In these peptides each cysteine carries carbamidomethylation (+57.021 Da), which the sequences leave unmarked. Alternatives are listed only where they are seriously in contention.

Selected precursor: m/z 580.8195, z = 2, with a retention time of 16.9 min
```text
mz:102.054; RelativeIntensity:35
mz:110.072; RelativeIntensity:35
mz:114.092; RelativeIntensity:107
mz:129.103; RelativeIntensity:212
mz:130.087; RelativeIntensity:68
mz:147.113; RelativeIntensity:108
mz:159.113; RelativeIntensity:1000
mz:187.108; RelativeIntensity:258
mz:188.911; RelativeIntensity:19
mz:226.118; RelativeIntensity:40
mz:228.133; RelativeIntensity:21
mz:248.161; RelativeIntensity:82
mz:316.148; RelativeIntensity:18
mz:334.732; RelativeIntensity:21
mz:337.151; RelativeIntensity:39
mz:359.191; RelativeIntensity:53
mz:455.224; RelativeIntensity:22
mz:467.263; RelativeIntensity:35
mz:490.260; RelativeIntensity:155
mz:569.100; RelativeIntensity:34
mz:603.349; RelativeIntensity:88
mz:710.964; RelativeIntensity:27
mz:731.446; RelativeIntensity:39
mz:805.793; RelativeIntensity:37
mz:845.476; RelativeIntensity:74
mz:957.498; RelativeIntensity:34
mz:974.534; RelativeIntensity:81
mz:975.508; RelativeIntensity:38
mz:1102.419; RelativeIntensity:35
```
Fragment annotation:
| m/z | ion |
|---|---|
| 147.113 | y1+ +K |
| 248.161 | y2+ +T |
| 490.260 | y4+ +NQ |
| 603.349 | y5+ +L |
| 731.446 | y6+ +K |
| 845.476 | y7+ +N |
| 974.534 | y8+ +E |
| 187.108 | b2+ +SV |
| 316.148 | b3+ +E |
| 129.103 | y1-H2O+ |
| 130.087 | y1-NH3+ |
| 359.191 | y3-NH3+ |
| 957.498 | y8-NH3+ |
| 159.113 | a2+ |
| 228.133 | int. LN |
| 102.054 | imm(E) |
Top candidate: SVENKLNQTK (confidence 99%)
Modifications: none; Molecular formula: C48H85N15O18; Theoretical neutral mass: 1159.6197 Da; Precursor mass error: +4.1 ppm; Matched intensity: 83%; Cleavages seen: 7 of 9; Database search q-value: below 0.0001; From protein: Trigger factor (tig, A0AAE6M8H5)

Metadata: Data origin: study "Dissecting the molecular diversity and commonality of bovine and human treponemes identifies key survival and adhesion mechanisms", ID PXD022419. Recorded for this sample: material: cell pellet. Enzyme: trypsin. For these measurements the instrument was Q Exactive.